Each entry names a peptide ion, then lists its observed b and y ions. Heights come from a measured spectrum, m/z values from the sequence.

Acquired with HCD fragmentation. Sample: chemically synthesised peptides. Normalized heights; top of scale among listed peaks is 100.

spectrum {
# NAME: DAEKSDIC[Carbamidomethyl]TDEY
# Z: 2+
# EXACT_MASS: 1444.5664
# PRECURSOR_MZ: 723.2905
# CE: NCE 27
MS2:
182.08;56 y1
187.07;22 b2
311.12;17 y2
316.11;12 b3
426.15;8 y3
460.19;16 b8++
510.72;4 b9++
527.20;11 y4
531.24;9 b5
568.23;13 b10++
632.75;3 b11++
646.27;36 b6
687.23;26 y5
759.35;100 b7
800.31;3 y6
919.38;49 b8
1020.43;29 b9
1130.47;10 y9
1135.46;80 b10
1259.51;5 y10
1264.50;41 b11
}

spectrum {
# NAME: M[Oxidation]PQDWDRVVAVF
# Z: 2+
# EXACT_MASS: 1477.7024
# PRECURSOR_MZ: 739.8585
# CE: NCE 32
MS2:
166.09;56 y1
245.10;25 b2
265.15;43 y2
336.19;3 y3
373.15;16 b3
473.20;48 b7++
488.18;10 b4
522.73;86 b8++
572.27;84 b9++
607.78;100 b10++
657.32;8 b11++
666.34;6 y11++
674.26;2 b5
690.43;17 y6
789.29;2 b6
805.46;17 y7
945.39;9 b7
991.54;34 y8
1044.46;18 b8
1106.56;57 y9
1143.53;18 b9
1214.56;49 b10
1234.62;25 y10
1313.63;7 b11
1331.67;16 y11
}

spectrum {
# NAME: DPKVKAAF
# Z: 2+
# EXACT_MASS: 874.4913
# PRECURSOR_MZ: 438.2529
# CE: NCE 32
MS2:
166.09;30 y1
213.09;3 b2
237.12;7 y2
308.16;1 y3
320.19;1 b6++
332.21;5 y6++
341.18;2 b3
355.71;1 b7++
380.74;100 y7++
436.26;11 y4
440.25;2 b4
535.32;30 y5
639.38;2 b6
663.42;27 y6
710.42;1 b7
760.47;1 y7
}

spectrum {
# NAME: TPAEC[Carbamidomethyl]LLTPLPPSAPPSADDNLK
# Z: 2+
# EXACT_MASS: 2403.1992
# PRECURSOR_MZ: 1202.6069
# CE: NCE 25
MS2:
147.11;1 y1
199.11;1 b2
270.14;1 b3
374.24;2 y3
399.19;5 b4
489.27;3 y4
559.22;5 b5
604.29;3 y5
654.83;3 y13++
672.30;13 b6
675.33;2 y6
759.89;1 y15++
762.36;1 y7
785.39;33 b7
810.42;2 y16++
859.42;4 y8
886.43;38 b8
923.50;1 y18++
956.47;60 y9
983.49;3 b9
1003.52;1 y19++
1027.51;8 y10
1096.57;39 b10
1114.54;3 y11
1152.08;1 y22++
1193.62;12 b11
1211.59;8 y12
1308.64;100 y13
1377.71;2 b13
1421.73;4 y14
1448.75;15 b14
1518.78;83 y15
1545.80;1 b15
1619.83;24 y16
1732.91;7 y17
1800.92;1 b18
1846.00;2 y18
}

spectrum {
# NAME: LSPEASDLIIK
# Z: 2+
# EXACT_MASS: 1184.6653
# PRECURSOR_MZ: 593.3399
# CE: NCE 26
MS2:
147.11;1 y1
201.12;4 b2
260.20;1 y2
298.18;1 b3
373.28;1 y3
427.22;1 b4
486.36;1 y4
493.28;100 y9++
498.26;1 b5
536.80;5 y10++
601.39;1 y5
688.42;2 y6
700.31;1 b7
759.46;6 y7
813.40;1 b8
888.50;3 y8
926.48;1 b9
985.56;10 y9
1072.59;1 y10
}

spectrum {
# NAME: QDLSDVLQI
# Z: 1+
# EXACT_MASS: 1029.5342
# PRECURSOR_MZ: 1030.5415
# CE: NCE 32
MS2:
244.09;100 b2
357.18;61 b3
444.21;41 b4
559.24;76 b5
658.30;59 b6
}

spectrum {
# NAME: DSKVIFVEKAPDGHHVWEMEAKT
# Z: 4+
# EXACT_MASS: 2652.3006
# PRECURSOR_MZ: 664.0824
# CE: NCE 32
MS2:
120.07;27 y1
203.07;13 b2
248.16;66 y2
319.20;42 y3
331.16;41 b3
430.23;100 b4
448.24;11 y4
508.60;3 b14+++
512.90;9 y13+++
536.58;3 y14+++
543.31;50 b5
554.29;20 b15+++
559.32;25 b10++
565.77;23 y9++
579.28;25 y15+++
579.28;25 y5
587.31;12 b16+++
649.34;7 b17+++
655.32;8 y17+++
662.81;14 y11++
665.36;6 b12++
690.38;39 b6
692.35;38 b18+++
693.87;2 b13++
704.34;9 y18+++
708.32;13 y6
720.32;8 y12++
736.03;10 b19+++
742.03;8 y19+++
762.40;28 b14++
768.85;52 y13++
775.06;8 y20+++
779.04;11 b20+++
789.45;22 b7
802.72;7 b21+++
804.37;22 y14++
830.93;7 b15++
868.41;13 y15++
880.46;10 b16++
894.40;30 y7
918.49;16 b8
932.94;10 y16++
982.47;5 y17++
993.47;15 y8
1038.02;7 b18++
1046.59;5 b9
1117.63;4 b10
1130.53;6 y9
1168.06;4 b20++
}

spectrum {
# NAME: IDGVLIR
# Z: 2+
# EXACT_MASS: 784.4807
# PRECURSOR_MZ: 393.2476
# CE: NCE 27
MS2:
175.12;7 y1
229.12;16 b2
286.14;6 b3
288.20;4 y2
385.21;2 b4
401.29;24 y3
498.29;1 b5
500.36;4 y4
557.38;75 y5
672.40;100 y6
}